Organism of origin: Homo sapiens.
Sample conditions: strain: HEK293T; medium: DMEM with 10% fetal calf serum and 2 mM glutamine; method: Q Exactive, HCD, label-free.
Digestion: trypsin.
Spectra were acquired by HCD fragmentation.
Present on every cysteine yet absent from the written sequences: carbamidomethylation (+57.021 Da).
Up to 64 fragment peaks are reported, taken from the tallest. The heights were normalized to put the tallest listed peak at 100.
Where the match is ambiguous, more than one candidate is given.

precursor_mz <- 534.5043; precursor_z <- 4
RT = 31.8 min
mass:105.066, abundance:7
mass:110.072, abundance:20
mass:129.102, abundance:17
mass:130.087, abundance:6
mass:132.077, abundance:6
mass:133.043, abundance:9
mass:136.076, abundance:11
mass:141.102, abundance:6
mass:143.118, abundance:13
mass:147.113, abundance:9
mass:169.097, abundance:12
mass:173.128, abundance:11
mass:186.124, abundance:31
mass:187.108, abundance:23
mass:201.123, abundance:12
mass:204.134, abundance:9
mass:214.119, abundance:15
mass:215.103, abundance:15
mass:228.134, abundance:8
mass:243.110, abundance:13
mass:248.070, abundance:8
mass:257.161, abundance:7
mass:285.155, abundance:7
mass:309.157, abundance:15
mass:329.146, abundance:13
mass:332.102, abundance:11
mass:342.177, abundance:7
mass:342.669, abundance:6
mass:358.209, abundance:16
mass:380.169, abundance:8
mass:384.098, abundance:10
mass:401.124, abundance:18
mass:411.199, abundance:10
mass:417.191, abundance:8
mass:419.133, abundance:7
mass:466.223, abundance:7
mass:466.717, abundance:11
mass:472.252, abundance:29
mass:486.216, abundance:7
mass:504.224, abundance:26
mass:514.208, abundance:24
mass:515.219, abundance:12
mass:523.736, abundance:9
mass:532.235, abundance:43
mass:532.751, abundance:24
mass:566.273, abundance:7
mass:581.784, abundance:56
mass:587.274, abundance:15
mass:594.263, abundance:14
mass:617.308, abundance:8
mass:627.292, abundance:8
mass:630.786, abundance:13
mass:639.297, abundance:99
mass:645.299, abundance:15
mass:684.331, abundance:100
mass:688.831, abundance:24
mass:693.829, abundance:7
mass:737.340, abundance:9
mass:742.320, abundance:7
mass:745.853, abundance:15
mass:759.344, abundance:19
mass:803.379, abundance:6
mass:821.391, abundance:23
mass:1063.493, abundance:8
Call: ISCGGGINVDVNQHPDGGPGGK
Confidence: 99%
Close rivals: n/a
PTMs: only the fixed ones | Formula: C87H139N29O32S | Calculated monoisotopic mass: 2133.9862 Da | Share of listed intensity explained: 75% | Cleavages seen: 13 of 21 | Protein match: Zinc finger protein 503 (ZNF503, Q96F45) | Measured neutral mass: 2133.988 Da | Residues the ladder does not order: I1-S2, C3-I7, N12-Q13, P19-G20
Fragment annotation: y(8) at 684.331; y(13)²⁺ at 639.297; y(12)²⁺ at 581.784; y(2)-H2O at 186.124; y(6) at 472.252; y(14)²⁺ at 688.831; b(6)-H2O at 514.208; y(2)-NH3 at 187.108; y(9) at 821.391; immonium H at 110.072; b(8) at 759.344; y(1)-H2O at 129.102; y(4) at 358.209; int. NV at 214.119; y(7) at 587.274; int. VD at 215.103; y(15)²⁺ at 745.853; b(7) at 645.299; y(13)-NH3²⁺ at 630.786; int. NVD at 329.146; int. NQ at 243.110; b(2) at 201.123; int. CGGG at 332.102; y(10)-NH3²⁺ at 466.717; a(2) at 173.128; y(9)²⁺ at 411.199; y(1) at 147.113; y(15)-NH3²⁺ at 737.340; immonium C(cam) at 133.043; y(11)-NH3²⁺ at 523.736; y(2) at 204.134; a(7) at 617.308; int. IN at 228.134; b(7)-H2O at 627.292; int. NQH at 380.169; y(11) at 1063.493; int. SC at 248.070; int. GIN at 285.155; y(10)-H2O²⁺ at 466.223; b(8)-NH3 at 742.320; int. VNQ at 342.177; y(1)-NH3 at 130.087; y(8)²⁺ at 342.669; y(9)-H2O at 803.379